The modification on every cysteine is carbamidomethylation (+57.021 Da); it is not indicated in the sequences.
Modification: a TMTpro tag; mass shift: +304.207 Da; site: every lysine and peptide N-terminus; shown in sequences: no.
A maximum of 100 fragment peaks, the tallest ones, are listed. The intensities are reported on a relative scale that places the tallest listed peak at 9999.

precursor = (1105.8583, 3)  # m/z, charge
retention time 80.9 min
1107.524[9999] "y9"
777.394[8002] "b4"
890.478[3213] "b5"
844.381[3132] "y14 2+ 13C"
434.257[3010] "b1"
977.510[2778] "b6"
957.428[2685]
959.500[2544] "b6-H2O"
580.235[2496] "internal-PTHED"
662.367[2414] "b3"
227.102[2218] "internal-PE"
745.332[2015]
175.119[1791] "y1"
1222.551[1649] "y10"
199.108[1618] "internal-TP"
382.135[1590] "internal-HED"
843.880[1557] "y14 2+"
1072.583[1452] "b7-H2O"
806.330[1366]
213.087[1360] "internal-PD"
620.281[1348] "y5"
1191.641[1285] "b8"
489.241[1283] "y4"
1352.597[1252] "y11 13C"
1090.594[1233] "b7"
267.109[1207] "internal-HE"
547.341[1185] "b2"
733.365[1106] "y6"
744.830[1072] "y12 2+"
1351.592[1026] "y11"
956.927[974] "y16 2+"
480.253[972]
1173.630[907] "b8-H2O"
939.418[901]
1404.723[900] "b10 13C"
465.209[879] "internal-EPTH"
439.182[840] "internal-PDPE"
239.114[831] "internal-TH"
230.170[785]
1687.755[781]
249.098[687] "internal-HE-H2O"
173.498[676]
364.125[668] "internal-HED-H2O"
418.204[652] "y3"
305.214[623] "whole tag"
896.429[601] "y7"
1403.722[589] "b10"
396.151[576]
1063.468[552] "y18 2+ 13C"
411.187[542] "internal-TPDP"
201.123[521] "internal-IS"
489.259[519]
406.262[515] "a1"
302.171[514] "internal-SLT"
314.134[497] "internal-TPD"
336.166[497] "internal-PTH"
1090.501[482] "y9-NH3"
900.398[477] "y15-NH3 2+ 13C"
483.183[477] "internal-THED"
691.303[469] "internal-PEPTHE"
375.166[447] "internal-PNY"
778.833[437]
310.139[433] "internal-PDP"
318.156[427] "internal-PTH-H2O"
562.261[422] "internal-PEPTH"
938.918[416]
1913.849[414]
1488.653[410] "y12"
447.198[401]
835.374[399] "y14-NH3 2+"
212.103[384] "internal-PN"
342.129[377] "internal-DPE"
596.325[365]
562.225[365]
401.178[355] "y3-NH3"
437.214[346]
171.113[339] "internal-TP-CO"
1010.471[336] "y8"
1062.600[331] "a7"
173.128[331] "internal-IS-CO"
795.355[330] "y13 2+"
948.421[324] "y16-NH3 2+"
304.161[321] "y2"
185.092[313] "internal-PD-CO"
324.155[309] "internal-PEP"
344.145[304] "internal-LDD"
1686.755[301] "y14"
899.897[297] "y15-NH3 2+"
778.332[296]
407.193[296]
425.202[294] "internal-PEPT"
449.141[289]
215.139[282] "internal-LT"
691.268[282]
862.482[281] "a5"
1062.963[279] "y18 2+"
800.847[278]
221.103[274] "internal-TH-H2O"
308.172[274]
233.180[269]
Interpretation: ELDDISLTPDPEPTHEDPNYLMANER (prob. 0.99)
Mods: only the fixed ones
Elemental formula: C136[13C]7H220N34[15N]2O52S
Precursor mass error: -1.3 ppm
Matched intensity: 84%
Bond coverage: 23 of 25
Taxon: Rattus norvegicus
Precursor neutral mass: 3314.553 Da
Residues whose order the peaks leave open: P9-D10, P11-E12

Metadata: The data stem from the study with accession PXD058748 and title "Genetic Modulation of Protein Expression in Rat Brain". The sample was taken from Rattus norvegicus. Sample details: material: whole brain. Proteolysis: trypsin. Instrument used: Orbitrap Fusion. Fragmentation used: HCD.